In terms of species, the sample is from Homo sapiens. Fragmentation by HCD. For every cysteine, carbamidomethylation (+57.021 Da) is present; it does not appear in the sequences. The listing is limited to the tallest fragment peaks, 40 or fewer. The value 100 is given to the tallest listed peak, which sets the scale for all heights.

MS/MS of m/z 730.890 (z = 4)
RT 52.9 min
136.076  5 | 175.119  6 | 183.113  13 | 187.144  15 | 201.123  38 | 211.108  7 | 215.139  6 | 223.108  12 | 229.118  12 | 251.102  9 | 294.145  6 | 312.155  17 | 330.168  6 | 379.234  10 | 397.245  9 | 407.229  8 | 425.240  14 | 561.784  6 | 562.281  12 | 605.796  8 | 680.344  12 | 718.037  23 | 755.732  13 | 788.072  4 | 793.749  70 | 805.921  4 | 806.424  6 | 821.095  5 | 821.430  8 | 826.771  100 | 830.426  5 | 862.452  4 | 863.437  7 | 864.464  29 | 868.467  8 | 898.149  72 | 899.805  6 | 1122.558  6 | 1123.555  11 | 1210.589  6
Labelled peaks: 136.076 Imm-Y | 175.119 y1 | 187.144 internal TI-CO | 201.123 a2 | 211.108 b2-H2O | 215.139 internal TI | 229.118 b2 | 312.155 b3-H2O | 330.168 b3 | 425.240 b4-H2O | 680.344 y17+++ | 718.037 y18+++ | 755.732 y19+++ | 793.749 y20+++ | 826.771 y21+++ | 864.464 y22+++ | 868.467 y7 | 898.149 y23+++
Possible sequences: {"EVTIVNILTNRSNAQRQDIAFAYQR": "probable"}
Protein's organism: Homo sapiens
Neutral mass: 2919.531 Da